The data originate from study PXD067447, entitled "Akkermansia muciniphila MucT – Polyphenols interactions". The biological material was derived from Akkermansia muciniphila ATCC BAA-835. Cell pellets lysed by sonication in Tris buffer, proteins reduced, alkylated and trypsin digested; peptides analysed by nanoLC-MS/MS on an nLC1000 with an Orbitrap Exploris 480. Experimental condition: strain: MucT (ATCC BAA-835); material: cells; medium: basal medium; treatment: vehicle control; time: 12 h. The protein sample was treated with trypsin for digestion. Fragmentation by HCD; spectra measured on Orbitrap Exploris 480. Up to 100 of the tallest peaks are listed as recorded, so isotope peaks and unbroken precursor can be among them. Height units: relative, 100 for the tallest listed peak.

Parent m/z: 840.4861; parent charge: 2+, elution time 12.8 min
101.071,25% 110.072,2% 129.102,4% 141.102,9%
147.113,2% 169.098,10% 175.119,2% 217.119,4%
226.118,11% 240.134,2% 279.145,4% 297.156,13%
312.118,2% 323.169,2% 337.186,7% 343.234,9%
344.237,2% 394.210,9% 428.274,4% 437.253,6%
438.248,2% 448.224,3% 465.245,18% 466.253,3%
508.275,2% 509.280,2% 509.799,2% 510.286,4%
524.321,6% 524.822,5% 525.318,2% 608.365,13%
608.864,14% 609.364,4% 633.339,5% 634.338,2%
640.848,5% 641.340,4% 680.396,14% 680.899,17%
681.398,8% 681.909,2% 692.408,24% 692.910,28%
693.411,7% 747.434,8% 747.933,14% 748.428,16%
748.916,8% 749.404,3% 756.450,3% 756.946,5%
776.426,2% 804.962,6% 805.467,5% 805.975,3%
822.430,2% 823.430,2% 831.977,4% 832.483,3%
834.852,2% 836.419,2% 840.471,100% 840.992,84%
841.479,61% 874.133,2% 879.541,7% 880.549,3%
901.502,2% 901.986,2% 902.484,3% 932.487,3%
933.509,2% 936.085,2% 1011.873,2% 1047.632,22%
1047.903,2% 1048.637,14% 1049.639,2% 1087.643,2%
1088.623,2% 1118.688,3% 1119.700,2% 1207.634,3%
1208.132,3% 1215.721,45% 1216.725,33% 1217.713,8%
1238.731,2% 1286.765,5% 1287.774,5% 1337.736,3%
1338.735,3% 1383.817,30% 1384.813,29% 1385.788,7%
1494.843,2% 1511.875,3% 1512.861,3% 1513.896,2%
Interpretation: APQPAPAPAPSRPVPVK 0.99
Calculated monoisotopic mass: 1678.9519 Da | Cleavages seen: 10 of 16 | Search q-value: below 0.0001 | From protein: Translation initiation factor IF-2 (infB, B2UQQ3) | Location: 27-43 | Taxon: Akkermansia muciniphila | Measured neutral mass: 1678.958 Da | Order taken from the database: P8-A9, P10-V14, P15-V16
Ions assigned: 1215.721 = y12, 1216.725 = y12 isotope, 1383.817 = y14, 1384.813 = y14 isotope, 692.910 = y14 2+ isotope, 101.071 = immonium Q, 692.408 = y14 2+, 1047.632 = y10, 465.245 = b5, 748.428 = y15-NH3 2+ isotope, 747.933 = y15-NH3 2+, 1048.637 = y10 isotope, 608.864 = y12 2+ isotope, 608.365 = y12 2+, 297.156 = b3, 226.118 = PQ internal, 169.098 = b2, 343.234 = y3, 141.102 = a2, 394.210 = b4, 747.434 = y15-H2O 2+, 337.186 = PAPA internal, 693.411 = y14 2+ 2nd isotope, 879.541 = y8, 524.321 = y10 2+, 804.962 = y16 2+, 437.253 = a5, 805.467 = y16 2+ isotope, 633.339 = b7, 524.822 = y10 2+ isotope, 756.946 = y15 2+ isotope, 1286.765 = y13, 1287.774 = y13 isotope, 129.102 = y1-H2O, 609.364 = y12 2+ 2nd isotope, 279.145 = b3-H2O, 831.977 = p-NH3 2+, 466.253 = b5 isotope, 1338.735 = b14 isotope, 1511.875 = y15, 1337.736 = b14, 756.450 = y15 2+, 880.549 = y8 isotope, 1118.688 = y11, 448.224 = b5-NH3, 805.975 = y16 2+ 2nd isotope, 832.483 = p-NH3 2+ isotope, 1119.700 = y11 isotope, 240.134 = APA internal, 147.113 = y1, 323.169 = PQP internal, 1494.843 = y15-NH3, 344.237 = y3 isotope, 1049.639 = y10 2nd isotope, 634.338 = b7 isotope, 438.248 = PSRP internal